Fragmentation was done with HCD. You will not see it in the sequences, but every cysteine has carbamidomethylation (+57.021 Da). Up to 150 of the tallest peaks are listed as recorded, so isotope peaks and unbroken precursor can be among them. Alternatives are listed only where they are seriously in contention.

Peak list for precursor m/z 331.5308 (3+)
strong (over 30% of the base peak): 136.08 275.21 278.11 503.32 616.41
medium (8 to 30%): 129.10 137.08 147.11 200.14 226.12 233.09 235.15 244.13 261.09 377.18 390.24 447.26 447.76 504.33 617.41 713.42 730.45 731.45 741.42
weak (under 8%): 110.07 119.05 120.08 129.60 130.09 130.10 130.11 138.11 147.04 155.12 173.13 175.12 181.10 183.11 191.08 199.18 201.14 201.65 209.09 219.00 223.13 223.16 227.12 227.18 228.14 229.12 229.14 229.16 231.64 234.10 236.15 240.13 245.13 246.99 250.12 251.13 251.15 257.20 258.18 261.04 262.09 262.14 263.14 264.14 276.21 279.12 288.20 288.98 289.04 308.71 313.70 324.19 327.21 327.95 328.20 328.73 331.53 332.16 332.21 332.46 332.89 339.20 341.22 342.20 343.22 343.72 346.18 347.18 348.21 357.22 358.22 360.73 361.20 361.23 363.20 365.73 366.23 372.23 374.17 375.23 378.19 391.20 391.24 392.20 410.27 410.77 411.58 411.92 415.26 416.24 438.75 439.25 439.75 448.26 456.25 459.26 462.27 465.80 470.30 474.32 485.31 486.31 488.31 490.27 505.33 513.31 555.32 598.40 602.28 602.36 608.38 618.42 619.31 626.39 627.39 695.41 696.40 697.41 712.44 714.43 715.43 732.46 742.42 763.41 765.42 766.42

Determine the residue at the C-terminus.
Lysine (K).

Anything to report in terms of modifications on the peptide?
Modifications to report: none.

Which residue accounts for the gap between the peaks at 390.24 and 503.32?
gap=113.08; residue=leucine or isoleucine (L/I); residue mass=113.08

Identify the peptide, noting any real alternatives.
VYNILDKK - confident, 99%

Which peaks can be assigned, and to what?
147.11 = y1, 275.21 = y2, 138.11 = y2²⁺, 390.24 = y3, 503.32 = y4, 616.41 = y5, 308.71 = y5²⁺, 730.45 = y6, 365.73 = y6²⁺, 447.26 = y7²⁺, 263.14 = b2, 377.18 = b3, 490.27 = b4, 129.10 = y1-H2O, 130.09 = y1-NH3, 257.20 = y2-H2O, 258.18 = y2-NH3, 129.60 = y2-NH3²⁺, 372.23 = y3-H2O, 485.31 = y4-H2O, 598.40 = y5-H2O, 712.44 = y6-H2O, 713.42 = y6-NH3, 357.22 = y6-NH3²⁺, 438.75 = y7-NH3²⁺, 235.15 = a2, 462.27 = a4, 331.53 = precursor³⁺, 199.18 = internal IL-CO, 200.14 = internal NI-CO, 227.18 = internal IL, 228.14 = internal NI, 229.12 = internal LD, 244.13 = internal DK, 250.12 = internal YN-CO, 278.11 = internal YN, 341.22 = internal NIL, 342.20 = internal ILD, 391.20 = internal YNI, 456.25 = internal NILD, 470.30 = internal ILDK, 136.08 = immonium Y, 130.10 = y2-NH3²⁺ iso1, 137.08 = immonium Y iso1, 201.14 = internal NI-CO iso1, 229.14 = internal NI iso1, 236.15 = a2 iso1, 245.13 = internal DK iso1, 264.14 = b2 iso1, 276.21 = y2 iso1, 279.12 = internal YN iso1, 366.23 = y6²⁺ iso1, 378.19 = b3 iso1, 391.24 = y3 iso1, 392.20 = internal YNI iso1, 447.76 = y7²⁺ iso1, 448.26 = y7²⁺ iso2, 486.31 = y4-H2O iso1, 504.33 = y4 iso1, 505.33 = y4 iso2, 617.41 = y5 iso1, 618.42 = y5 iso2, 714.43 = y6-NH3 iso1, 715.43 = y6-NH3 iso2, 731.45 = y6 iso1, 732.46 = y6 iso2